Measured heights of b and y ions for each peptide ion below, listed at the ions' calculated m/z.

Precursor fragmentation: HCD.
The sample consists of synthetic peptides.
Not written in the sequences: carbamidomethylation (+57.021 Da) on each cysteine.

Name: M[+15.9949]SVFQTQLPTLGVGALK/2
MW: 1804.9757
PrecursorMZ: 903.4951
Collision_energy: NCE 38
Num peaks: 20
147.113 133 y1
235.075 793 b2
260.197 119 y2
331.234 59 y3
334.143 999 b3
388.255 433 y4
428.269 9 y9^2+
481.212 77 b4
487.324 137 y5
544.345 449 y6
609.270 22 b5
657.429 184 y7
758.477 66 y8
838.376 8 b7
855.530 950 y9
968.614 221 y10
1096.672 53 y11
1197.720 156 y12
1325.779 40 y13
1472.847 46 y14

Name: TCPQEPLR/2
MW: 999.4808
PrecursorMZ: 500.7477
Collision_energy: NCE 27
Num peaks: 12
175.119 9 y1
262.086 365 b2
321.682 2 y5^2+
370.208 443 y6^2+
385.256 51 y3
450.224 64 y7^2+
487.197 4 b4
514.298 40 y4
616.240 4 b5
642.357 30 y5
739.410 999 y6
899.440 3 y7

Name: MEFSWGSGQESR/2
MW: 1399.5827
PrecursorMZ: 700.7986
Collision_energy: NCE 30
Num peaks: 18
175.119 41 y1
261.090 593 b2
262.151 108 y2
391.194 36 y3
408.159 130 b3
453.707 56 y8^2+
495.191 50 b4
497.223 15 y9^2+
519.252 26 y4
570.757 15 y10^2+
576.274 141 y5
663.306 201 y6
681.270 4 b5
720.327 999 y7
906.406 490 y8
993.438 559 y9
1140.507 376 y10
1269.549 49 y11

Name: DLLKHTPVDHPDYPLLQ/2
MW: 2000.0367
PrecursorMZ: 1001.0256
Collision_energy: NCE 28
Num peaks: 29
147.076 124 y1
229.118 187 b2
260.160 208 y2
342.202 117 b3
470.297 630 y4
578.809 30 b10^2+
607.356 66 b5
633.361 226 y5
684.849 176 b12^2+
708.404 386 b6
748.388 41 y6
766.381 412 y13^2+
814.907 222 b14^2+
830.428 99 y14^2+
845.440 336 y7
871.449 717 b15^2+
886.970 57 y15^2+
904.525 48 b8
927.991 999 b16^2+
943.512 85 y16^2+
982.499 239 y8
1019.552 250 b9
1097.526 44 y9
1156.611 314 b10
1253.664 24 b11
1293.647 315 y11
1368.691 118 b12
1394.695 112 y12
1531.754 171 y13

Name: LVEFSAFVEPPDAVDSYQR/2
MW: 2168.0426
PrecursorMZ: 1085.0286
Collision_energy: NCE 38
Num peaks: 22
175.119 165 y1
213.160 340 b2
303.178 66 y2
342.202 189 b3
466.241 39 y3
489.271 45 b4
553.273 919 y4
574.273 45 y10^2+
576.303 26 b5
647.340 42 b6
668.300 102 y5
767.368 39 y6
794.408 33 b7
838.405 572 y7
953.432 116 y8
1050.485 84 y9
1147.538 999 y10
1276.580 197 y11
1375.649 138 y12
1522.717 97 y13
1593.754 48 y14
1680.786 31 y15

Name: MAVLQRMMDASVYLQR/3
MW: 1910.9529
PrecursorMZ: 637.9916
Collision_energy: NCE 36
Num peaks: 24
175.119 317 y1
203.085 688 b2
302.153 252 b3
303.178 105 y2
415.237 18 b4
416.262 198 y3
579.325 656 y4
678.393 207 y5
685.339 141 y11^2+
699.397 71 b6
749.369 388 y12^2+
765.425 282 y6
805.911 999 y13^2+
830.438 61 b7
836.462 549 y7
855.445 858 y14^2+
890.964 724 y15^2+
951.489 230 y8
961.478 26 b8
1076.505 105 b9
1082.530 141 y9
1147.542 28 b10
1213.570 107 y10
1234.574 25 b11

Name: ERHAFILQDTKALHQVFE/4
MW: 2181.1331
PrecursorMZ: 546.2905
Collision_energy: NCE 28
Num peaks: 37
148.060 780 y1
212.109 64 b3^2+
247.627 118 b4^2+
286.151 32 b2
295.129 991 y2
321.161 278 b5^2+
377.703 303 b6^2+
394.197 41 y3
423.210 159 b3
434.245 225 b7^2+
470.921 23 b12^3+
486.269 29 y8^2+
494.247 213 b4
498.275 249 b8^2+
508.616 21 b13^3+
536.793 390 y9^2+
554.302 375 b14^3+
555.788 595 b9^2+
596.988 999 b15^3+
606.312 74 b10^2+
630.011 426 b16^3+
641.315 305 b5
658.336 126 y11^2+
659.315 56 y5
679.034 126 b17^3+
705.878 72 b12^2+
714.878 213 y12^2+
754.399 261 b6
762.420 59 b13^2+
771.420 150 y13^2+
830.950 250 b14^2+
843.436 49 y7
844.954 41 y14^2+
867.484 99 b7
894.979 33 b15^2+
971.531 22 y8
1110.569 25 b9

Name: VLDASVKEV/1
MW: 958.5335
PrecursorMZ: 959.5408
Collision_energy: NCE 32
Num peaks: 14
213.160 175 b2
247.129 32 y2
328.187 575 b3
375.224 999 y3
399.224 256 b4
474.292 192 y4
486.256 455 b5
561.324 178 y5
585.324 183 b6
632.361 200 y6
713.419 90 b7
747.388 110 y7
842.462 663 b8
860.472 100 y8

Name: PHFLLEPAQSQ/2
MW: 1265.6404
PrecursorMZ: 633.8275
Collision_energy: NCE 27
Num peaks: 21
147.076 357 y1
234.108 790 y2
235.119 228 b2
362.167 110 y3
369.203 15 b6^2+
382.187 91 b3
417.729 81 b7^2+
433.204 25 y4
453.248 53 b8^2+
495.271 185 b4
517.277 96 b9^2+
530.257 722 y5
560.793 90 b10^2+
608.355 319 b5
659.299 98 y6
737.398 999 b6
772.384 43 y7
834.451 33 b7
905.488 247 b8
1033.547 468 b9
1120.579 165 b10

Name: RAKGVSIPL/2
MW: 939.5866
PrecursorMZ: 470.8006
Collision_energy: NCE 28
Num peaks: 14
132.102 3 y1
229.155 999 y2
256.669 4 b5^2+
300.185 6 b6^2+
342.239 11 y3
356.240 5 b3
356.727 36 b7^2+
357.231 12 y7^2+
405.253 33 b8^2+
413.262 4 b4
512.330 27 b5
599.362 51 b6
712.446 782 b7
713.456 233 y7